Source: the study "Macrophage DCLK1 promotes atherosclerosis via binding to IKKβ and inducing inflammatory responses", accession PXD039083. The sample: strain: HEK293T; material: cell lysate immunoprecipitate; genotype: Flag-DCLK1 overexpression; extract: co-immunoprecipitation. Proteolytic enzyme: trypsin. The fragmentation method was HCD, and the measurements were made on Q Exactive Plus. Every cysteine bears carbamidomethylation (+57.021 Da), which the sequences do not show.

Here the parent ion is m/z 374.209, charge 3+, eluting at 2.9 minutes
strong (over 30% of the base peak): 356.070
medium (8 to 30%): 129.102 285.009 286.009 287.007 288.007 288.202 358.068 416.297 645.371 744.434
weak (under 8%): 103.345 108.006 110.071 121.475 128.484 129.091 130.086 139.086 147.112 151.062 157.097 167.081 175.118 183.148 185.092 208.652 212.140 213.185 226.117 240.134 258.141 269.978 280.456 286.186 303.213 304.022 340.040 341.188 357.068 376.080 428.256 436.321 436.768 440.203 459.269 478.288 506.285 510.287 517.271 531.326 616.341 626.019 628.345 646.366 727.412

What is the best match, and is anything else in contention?
TM(ox)KVNDLRK
Estimated confidence: 0.99
Other contenders: -

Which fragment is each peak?
y1-H2O 129.102, y1-NH3 130.086, y1 147.112, b2-CH4SO 185.092, y3²⁺ 208.652, y2-NH3 286.186, y2 303.213, y3 416.297, y7-NH3²⁺ 428.256, y7²⁺ 436.768, y8-CH4SO²⁺ 478.288, y8²⁺ 510.287, y4 531.326, y5-NH3 628.345, y5 645.371, y6-NH3 727.412, y6 744.434

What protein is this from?
Cell division cycle and apoptosis regulator protein 1 (CCAR1, Q8IX12), residues 638 to 646.